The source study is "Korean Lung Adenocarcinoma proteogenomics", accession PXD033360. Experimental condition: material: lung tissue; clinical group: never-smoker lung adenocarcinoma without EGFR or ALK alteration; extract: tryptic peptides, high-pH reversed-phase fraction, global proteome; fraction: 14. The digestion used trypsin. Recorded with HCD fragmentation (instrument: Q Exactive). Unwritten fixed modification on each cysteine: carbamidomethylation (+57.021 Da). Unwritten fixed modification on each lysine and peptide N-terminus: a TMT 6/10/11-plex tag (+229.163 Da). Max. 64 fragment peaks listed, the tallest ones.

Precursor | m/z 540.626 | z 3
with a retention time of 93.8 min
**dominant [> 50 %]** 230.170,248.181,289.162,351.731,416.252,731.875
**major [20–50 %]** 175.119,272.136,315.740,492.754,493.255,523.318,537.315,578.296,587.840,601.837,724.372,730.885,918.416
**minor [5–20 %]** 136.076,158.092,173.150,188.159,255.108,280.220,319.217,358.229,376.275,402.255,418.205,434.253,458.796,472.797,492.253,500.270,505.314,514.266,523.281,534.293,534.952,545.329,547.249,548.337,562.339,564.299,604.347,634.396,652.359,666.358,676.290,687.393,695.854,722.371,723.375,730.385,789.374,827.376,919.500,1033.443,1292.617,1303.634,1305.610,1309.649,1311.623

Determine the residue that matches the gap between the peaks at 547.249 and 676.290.
Gap of 129.041 observed, consistent with residue mass 129.043 for glutamate (E).

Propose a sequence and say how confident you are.
KDELEEENR - confident

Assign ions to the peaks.
y1-NH3 158.092 | y1 175.119 | cleaved tag 230.170 | y2-NH3 272.136 | y2 289.162 | b2++ 351.731 | b3++ 416.252 | y3 418.205 | b4++ 472.797 | parent-NH3+++ 534.952 | b5++ 537.315 | y4 547.249 | b6++ 601.837 | b7++ 666.358 | y5 676.290 | b8++ 723.375 | y6 789.374 | y7 918.416 | y8 1033.443

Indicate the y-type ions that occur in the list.
y1, y2, y3, y4, y5, y6, y7 and y8.

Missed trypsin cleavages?
Yes: after K1 (1 in all).